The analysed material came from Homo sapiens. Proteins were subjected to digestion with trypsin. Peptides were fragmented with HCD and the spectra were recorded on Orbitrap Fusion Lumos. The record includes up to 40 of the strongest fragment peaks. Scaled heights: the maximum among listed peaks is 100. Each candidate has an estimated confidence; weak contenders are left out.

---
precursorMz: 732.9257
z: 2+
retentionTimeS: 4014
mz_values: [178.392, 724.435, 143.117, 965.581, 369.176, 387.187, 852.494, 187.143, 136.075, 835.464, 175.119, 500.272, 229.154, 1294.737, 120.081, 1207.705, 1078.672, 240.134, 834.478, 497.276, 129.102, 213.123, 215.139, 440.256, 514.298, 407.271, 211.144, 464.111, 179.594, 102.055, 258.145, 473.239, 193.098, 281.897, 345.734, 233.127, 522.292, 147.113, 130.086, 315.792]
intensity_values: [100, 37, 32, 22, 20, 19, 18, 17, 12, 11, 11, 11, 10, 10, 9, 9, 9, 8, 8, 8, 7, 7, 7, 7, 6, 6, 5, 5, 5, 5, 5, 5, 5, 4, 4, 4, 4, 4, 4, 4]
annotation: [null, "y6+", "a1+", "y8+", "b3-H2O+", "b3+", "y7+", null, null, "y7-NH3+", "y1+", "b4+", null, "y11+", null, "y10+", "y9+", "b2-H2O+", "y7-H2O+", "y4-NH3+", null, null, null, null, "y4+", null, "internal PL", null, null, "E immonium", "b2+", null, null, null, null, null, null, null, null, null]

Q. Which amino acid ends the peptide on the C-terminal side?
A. It is arginine (R).

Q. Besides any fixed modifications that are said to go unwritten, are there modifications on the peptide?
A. Yes, the peptide has carbamidomethylation on the N-terminus.

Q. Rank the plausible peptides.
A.
  (cam)-LSELIQPLPLER	0.85